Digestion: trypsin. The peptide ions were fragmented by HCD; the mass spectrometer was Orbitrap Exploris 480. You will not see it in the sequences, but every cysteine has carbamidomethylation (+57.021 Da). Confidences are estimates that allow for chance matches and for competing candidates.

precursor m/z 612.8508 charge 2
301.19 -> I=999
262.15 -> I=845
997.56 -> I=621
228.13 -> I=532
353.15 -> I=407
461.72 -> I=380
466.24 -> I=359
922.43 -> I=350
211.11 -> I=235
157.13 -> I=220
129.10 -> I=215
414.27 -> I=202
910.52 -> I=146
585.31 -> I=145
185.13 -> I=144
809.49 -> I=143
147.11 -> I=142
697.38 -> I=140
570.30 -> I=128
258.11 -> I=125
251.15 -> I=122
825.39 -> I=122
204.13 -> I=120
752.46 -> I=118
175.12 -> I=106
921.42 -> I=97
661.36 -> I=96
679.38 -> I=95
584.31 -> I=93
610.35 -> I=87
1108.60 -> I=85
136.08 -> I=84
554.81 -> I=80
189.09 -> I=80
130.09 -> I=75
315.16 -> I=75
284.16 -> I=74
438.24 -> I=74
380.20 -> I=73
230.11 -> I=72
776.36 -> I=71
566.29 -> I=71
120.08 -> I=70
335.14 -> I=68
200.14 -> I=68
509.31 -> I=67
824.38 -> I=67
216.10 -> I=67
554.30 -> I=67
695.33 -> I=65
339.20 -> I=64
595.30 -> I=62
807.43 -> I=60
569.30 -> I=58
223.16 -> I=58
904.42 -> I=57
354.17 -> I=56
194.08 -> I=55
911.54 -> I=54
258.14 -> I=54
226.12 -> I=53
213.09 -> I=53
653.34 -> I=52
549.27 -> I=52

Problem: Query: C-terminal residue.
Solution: Lysine, K.

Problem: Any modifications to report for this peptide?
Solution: No, none.

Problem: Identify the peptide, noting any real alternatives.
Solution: VQSTGPQLLPGK
Assignment confidence: firm, 99%

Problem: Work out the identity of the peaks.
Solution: y1-H2O 129.10 | y1-NH3 130.09 | y1 147.11 | a2 200.14 | y2 204.13 | b2-NH3 211.11 | b2 228.13 | y3-NH3 284.16 | y3 301.19 | b3 315.16 | int PQL 339.20 | y4 414.27 | y11-NH3++ 554.81 | y7 752.46 | y8 809.49 | y9 910.52 | y10 997.56 | y11-NH3 1108.60

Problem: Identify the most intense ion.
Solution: m/z 301.19 is due to y3, that is, the last 3 residues (PGK), charge 1+.